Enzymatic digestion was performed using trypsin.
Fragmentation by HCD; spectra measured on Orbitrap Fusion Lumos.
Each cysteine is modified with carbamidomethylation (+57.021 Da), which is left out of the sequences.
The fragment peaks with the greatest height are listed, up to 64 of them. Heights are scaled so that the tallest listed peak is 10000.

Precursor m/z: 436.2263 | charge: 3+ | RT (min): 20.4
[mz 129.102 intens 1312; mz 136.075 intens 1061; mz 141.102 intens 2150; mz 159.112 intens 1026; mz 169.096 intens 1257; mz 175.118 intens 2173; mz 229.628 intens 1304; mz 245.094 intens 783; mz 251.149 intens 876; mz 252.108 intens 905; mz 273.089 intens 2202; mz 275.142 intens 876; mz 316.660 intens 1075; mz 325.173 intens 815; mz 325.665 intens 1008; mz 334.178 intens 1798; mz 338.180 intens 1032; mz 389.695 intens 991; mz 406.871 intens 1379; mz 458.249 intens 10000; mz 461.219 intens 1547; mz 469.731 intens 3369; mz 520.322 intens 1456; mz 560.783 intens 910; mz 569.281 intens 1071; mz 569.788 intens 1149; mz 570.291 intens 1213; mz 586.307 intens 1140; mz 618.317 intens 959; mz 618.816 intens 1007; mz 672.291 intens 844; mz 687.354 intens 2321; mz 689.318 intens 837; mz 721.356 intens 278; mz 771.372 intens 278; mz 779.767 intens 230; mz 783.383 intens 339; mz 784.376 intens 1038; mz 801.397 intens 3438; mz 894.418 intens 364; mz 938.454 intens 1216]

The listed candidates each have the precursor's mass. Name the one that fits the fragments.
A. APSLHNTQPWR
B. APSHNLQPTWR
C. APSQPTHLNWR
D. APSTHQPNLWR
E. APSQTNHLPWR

A, which is APSLHNTQPWR. b and y ions with a match: 12 for A, 5 for B, 4 for C, 4 for D and 6 for E.

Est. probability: 99%
Ions assigned: 141.102 a(2), 169.096 b(2), 175.118 y(1), 229.628 y(3)++, 251.149 internal-LH, 252.108 internal-HN, 338.180 internal-SLH, 458.249 y(3), 461.219 y(7)-NH3++, 469.731 y(7)++, 560.783 y(9)-H2O++, 569.281 y(4)-NH3, 569.788 y(9)++, 570.291 y(9)++ isotope, 586.307 y(4), 618.317 y(10)++, 618.816 y(10)++ isotope, 687.354 y(5), 721.356 b(7), 783.383 y(6)-H2O, 784.376 y(6)-NH3, 801.397 y(6), 938.454 y(7)